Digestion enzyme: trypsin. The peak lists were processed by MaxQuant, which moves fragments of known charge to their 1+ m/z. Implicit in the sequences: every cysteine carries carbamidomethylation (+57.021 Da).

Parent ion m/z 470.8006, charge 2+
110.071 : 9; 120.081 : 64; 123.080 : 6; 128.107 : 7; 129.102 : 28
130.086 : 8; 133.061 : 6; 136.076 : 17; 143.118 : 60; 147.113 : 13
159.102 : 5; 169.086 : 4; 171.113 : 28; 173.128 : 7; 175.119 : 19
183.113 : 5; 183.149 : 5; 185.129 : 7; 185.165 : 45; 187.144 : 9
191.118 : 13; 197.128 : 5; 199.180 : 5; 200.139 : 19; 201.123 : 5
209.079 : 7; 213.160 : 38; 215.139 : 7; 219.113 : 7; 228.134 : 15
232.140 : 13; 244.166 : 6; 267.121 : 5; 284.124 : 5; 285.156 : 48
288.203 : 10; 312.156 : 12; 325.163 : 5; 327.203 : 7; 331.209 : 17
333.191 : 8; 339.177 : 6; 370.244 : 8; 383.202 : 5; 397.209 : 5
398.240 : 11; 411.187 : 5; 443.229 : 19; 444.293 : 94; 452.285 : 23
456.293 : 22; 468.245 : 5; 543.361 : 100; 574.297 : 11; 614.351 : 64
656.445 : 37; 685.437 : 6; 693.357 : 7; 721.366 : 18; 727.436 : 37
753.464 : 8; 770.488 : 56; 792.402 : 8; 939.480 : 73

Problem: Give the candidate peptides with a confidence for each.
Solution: GLNLVLVGR (almost certain, 99%)

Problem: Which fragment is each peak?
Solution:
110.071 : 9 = unassigned; 120.081 : 64 = unassigned; 123.080 : 6 = unassigned; 128.107 : 7 = unassigned; 129.102 : 28 = unassigned
130.086 : 8 = unassigned; 133.061 : 6 = unassigned; 136.076 : 17 = unassigned; 143.118 : 60 = a2; 147.113 : 13 = unassigned
159.102 : 5 = unassigned; 169.086 : 4 = unassigned; 171.113 : 28 = b2; 173.128 : 7 = unassigned; 175.119 : 19 = y1
183.113 : 5 = unassigned; 183.149 : 5 = unassigned; 185.129 : 7 = unassigned; 185.165 : 45 = unassigned; 187.144 : 9 = unassigned
191.118 : 13 = unassigned; 197.128 : 5 = unassigned; 199.180 : 5 = unassigned; 200.139 : 19 = unassigned; 201.123 : 5 = unassigned
209.079 : 7 = unassigned; 213.160 : 38 = unassigned; 215.139 : 7 = unassigned; 219.113 : 7 = unassigned; 228.134 : 15 = unassigned
232.140 : 13 = y2; 244.166 : 6 = unassigned; 267.121 : 5 = unassigned; 284.124 : 5 = unassigned; 285.156 : 48 = b3
288.203 : 10 = unassigned; 312.156 : 12 = unassigned; 325.163 : 5 = unassigned; 327.203 : 7 = NLV internal; 331.209 : 17 = y3
333.191 : 8 = unassigned; 339.177 : 6 = unassigned; 370.244 : 8 = a4; 383.202 : 5 = unassigned; 397.209 : 5 = unassigned
398.240 : 11 = b4; 411.187 : 5 = unassigned; 443.229 : 19 = unassigned; 444.293 : 94 = y4; 452.285 : 23 = unassigned
456.293 : 22 = unassigned; 468.245 : 5 = unassigned; 543.361 : 100 = y5; 574.297 : 11 = unassigned; 614.351 : 64 = unassigned
656.445 : 37 = y6; 685.437 : 6 = unassigned; 693.357 : 7 = unassigned; 721.366 : 18 = unassigned; 727.436 : 37 = unassigned
753.464 : 8 = y7-NH3; 770.488 : 56 = y7; 792.402 : 8 = unassigned; 939.480 : 73 = unassigned

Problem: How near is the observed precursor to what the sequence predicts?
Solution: Theoretical m/z 470.8006; mass error +0.1 ppm.

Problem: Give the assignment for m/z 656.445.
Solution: m/z 656.445: y6, the last 6 residues (LVLVGR), charge 1+.